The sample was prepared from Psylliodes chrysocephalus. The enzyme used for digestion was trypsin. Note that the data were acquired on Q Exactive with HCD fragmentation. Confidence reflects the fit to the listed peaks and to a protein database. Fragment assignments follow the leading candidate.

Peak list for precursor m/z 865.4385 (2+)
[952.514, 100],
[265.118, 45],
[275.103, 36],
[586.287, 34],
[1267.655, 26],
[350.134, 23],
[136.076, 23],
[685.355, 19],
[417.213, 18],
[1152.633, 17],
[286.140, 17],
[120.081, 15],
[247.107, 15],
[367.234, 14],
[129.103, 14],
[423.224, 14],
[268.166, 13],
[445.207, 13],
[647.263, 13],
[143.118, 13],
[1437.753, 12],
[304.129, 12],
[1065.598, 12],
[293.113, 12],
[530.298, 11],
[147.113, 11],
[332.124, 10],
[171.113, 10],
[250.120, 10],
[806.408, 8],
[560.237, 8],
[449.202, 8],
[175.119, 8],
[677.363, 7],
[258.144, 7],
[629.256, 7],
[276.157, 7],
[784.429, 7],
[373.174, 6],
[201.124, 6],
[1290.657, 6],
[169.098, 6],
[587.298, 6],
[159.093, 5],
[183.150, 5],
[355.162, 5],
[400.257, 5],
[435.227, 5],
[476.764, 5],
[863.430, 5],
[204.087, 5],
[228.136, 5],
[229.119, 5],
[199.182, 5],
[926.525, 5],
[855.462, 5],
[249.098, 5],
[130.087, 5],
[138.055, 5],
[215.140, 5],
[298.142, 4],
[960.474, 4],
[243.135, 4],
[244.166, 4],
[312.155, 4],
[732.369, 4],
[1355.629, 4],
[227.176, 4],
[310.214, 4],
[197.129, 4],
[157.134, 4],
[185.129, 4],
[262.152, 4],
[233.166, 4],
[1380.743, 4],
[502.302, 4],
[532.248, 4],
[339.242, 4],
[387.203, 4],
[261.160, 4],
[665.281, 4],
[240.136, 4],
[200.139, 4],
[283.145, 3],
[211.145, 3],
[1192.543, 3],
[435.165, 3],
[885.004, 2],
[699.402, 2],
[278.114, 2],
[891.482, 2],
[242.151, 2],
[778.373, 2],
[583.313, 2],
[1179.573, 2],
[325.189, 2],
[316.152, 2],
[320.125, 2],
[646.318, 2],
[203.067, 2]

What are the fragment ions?
120.081 is imm. F; 129.103 is y_1-H2O; 130.087 is y_1-NH3; 136.076 is imm. Y; 143.118 is internal-GL-CO; 147.113 is y_1; 169.098 is internal-PA; 171.113 is internal-GL; 183.150 is internal-LP-CO; 201.124 is internal-SL; 203.067 is internal-DS; 211.145 is internal-LP; 229.119 is internal-LD; 258.144 is y_2-H2O; 265.118 is a_2; 268.166 is internal-PAV; 275.103 is b_2-H2O; 276.157 is y_2; 286.140 is internal-GLD; 293.113 is b_2; 298.142 is internal-LDS-H2O; 316.152 is internal-LDS; 332.124 is b_3-H2O; 350.134 is b_3; 367.234 is internal-PAVV; 373.174 is internal-GLDS; 423.224 is y_3; 445.207 is b_4-H2O; 449.202 is internal-YGLD; 476.764 is y_8^2; 530.298 is internal-PAVVY; 560.237 is b_5-H2O; 586.287 is y_4; 647.263 is b_6-H2O; 665.281 is b_6; 677.363 is internal-PAVVYF; 685.355 is y_5; 784.429 is y_6; 855.462 is y_7; 952.514 is y_8; 1065.598 is y_9; 1152.633 is y_10; 1267.655 is y_11; 1380.743 is y_12; 1437.753 is y_13

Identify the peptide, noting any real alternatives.
1. EYGLDSLPAVVYFEK - 99%

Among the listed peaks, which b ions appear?
b2, b3 and b6.

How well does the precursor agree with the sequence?
The deviation from the calculated m/z of 865.4378 is +0.8 ppm.

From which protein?
Thioredoxin domain-containing protein (PSYICH_LOCUS13822, A0A9P0DBS1), residues 318 to 332.

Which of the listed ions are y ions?
y1, y2, y3, y4, y5, y6, y7, y8, y9, y10, y11, y12 and y13.